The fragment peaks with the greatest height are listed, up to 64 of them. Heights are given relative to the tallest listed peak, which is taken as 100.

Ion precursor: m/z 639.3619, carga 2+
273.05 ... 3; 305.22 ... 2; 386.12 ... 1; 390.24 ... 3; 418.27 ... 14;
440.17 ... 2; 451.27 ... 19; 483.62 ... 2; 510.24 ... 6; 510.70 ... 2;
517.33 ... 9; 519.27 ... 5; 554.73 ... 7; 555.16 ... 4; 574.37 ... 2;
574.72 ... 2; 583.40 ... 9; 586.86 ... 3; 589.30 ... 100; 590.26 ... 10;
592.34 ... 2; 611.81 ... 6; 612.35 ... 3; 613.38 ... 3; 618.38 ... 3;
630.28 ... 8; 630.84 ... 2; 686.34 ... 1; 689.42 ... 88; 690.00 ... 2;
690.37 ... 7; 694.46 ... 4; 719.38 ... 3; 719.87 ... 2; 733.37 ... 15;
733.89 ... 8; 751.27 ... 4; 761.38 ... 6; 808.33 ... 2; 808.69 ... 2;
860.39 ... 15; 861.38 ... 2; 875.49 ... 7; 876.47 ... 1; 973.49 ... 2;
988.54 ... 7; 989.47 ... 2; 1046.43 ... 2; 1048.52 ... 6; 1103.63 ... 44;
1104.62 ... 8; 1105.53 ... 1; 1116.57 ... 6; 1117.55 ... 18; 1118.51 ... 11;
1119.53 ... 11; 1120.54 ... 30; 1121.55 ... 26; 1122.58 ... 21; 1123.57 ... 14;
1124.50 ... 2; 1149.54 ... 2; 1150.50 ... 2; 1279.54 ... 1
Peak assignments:
589.30 y4
761.38 y6 +GD
860.39 y7 +V
418.27 b1 +(+304.21)-L
517.33 b2 +V
574.37 b3 +G
689.42 b4 +D
875.49 b5 +W
988.54 b6 +I
1103.63 b7 +D
273.05 y2-NH3
686.34 y5-H2O
390.24 a1
630.28 prec-H2O(2+)
590.26 y4 iso1
861.38 y7 iso1
876.47 b5 iso1
989.47 b6 iso1
1104.62 b7 iso1
Best hit: (+304.21)-LVGDWIDR, 80%; else (+304.21)-LVGDWLDR, 20%
Neutral mass: 1276.709 Da

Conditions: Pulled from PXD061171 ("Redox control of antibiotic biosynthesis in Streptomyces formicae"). organism=Streptomyces formicae. Conditions of this sample: material: whole-cell biomass; medium: SFM agar; time: 5 days growth. Peptides were produced with trypsin as the protease. Spectra were recorded on Orbitrap Eclipse using CID fragmentation. Fragments were measured at unit resolution, so match them within 0.5 m/z.